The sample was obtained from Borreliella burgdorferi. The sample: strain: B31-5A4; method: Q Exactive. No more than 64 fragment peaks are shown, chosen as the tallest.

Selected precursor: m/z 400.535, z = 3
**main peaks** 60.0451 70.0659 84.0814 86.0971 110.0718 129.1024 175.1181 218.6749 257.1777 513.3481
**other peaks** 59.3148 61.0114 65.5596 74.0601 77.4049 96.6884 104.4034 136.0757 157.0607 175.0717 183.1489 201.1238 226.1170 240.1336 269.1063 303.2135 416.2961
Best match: unidentified